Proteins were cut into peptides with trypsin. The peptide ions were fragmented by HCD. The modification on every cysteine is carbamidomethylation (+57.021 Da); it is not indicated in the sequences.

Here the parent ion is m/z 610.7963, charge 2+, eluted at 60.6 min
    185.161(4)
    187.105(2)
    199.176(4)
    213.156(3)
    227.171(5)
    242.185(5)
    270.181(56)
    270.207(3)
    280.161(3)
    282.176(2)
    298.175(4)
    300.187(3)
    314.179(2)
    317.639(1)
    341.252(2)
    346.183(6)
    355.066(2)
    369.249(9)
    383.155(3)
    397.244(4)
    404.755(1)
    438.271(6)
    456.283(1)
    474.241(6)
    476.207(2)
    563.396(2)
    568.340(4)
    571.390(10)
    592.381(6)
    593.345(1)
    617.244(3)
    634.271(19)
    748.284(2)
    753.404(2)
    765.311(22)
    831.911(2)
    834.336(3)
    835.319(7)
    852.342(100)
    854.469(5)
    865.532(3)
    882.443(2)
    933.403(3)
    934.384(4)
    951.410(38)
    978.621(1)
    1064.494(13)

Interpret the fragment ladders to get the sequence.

The neutral mass is 1219.578 Da for the 2+ precursor at m/z 610.7963.

y series, read from the C-terminus, starting from water plus a proton (19.018):
y ion 346.183: +327.165 = unidentified residues
y ion 474.241: +128.058 = Q
y ion 634.271: +160.030 = C(+57.02)
y ion 765.311: +131.040 = M
y ion 852.342: +87.031 = S
y ion 951.410: +99.068 = V
y ion 1064.494: +113.084 = L/I
The whole peptide (MH+) lies 156.09 above the last y ion, matching tentatively R, or G + V, order unknown

b ions in order from the N-terminus, measured from a proton (1.007):
b2 270.181: +269.174 = tentatively L/I + R, order unknown
b3 369.249: +99.068 = V
b4 456.283: +87.034 = S

Together the steps give [156.09]LVSMCQ[327.165], with each open stretch written as its mass. Leu and Ile weigh the same, so both are written L.

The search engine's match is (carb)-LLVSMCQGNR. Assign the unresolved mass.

Gap 156.09 -> (carb)-L (156.090)
Gap 327.165 -> GNR (327.166)
Whole peptide: calculated 1219.580 Da, measured 1219.578.

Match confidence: 0.99
Peak identities: {"242.185": "a2", "270.181": "b2", "317.639": "y5++", "341.252": "a3", "346.183": "y3", "369.249": "b3", "383.155": "y6++", "438.271": "b4-H2O", "456.283": "b4", "474.241": "y4", "476.207": "y8++", "617.244": "y5-NH3", "634.271": "y5", "748.284": "y6-NH3", "765.311": "y6", "834.336": "y7-H2O", "835.319": "y7-NH3", "852.342": "y7", "933.403": "y8-H2O", "934.384": "y8-NH3", "951.410": "y8", "1064.494": "y9"}